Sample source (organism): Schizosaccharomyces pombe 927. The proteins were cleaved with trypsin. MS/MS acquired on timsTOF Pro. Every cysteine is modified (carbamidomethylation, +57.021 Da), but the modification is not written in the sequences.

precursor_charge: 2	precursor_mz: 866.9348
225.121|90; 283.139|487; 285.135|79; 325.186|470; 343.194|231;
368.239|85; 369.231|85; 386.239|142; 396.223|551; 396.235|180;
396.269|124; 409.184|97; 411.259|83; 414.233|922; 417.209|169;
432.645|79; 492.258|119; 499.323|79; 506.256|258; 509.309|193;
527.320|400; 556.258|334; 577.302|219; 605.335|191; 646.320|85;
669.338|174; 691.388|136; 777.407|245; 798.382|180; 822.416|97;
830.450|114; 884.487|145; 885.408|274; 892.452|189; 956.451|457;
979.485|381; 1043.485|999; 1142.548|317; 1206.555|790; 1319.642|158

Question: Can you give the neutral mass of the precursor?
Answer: The neutral mass is 1731.855 Da, from (m/z − 1.00728) × 2.

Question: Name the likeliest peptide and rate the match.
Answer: AAISAIYSASELFM[+15.9949]SR, 0.99

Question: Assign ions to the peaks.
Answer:
y(9): 1043.485
b(5): 414.233
y(10): 1206.555
b(5)-H2O: 396.223
b(4)-H2O: 325.186
y(8): 956.451
b(6): 527.320
y(9)-CH4SO: 979.485
y(4): 556.258
y(10)-CH4SO: 1142.548
y(7): 885.408
b(8): 777.407
b(4): 343.194
b(6)-H2O: 509.309
y(8)-CH4SO: 892.452
y(6): 798.382
y(5): 669.338
y(11): 1319.642
a(5): 386.239
y(4)-CH4SO: 492.258
b(9)-H2O: 830.450
y(3): 409.184
y(15)-H2O++: 822.416
a(6): 499.323

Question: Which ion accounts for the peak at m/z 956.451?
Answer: The ion y(8) gives the peak at m/z 956.451; it corresponds to the last 8 residues (ASELFMSR), charge 1+.

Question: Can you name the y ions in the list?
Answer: y3, y4, y5, y6, y7, y8, y9, y10 and y11.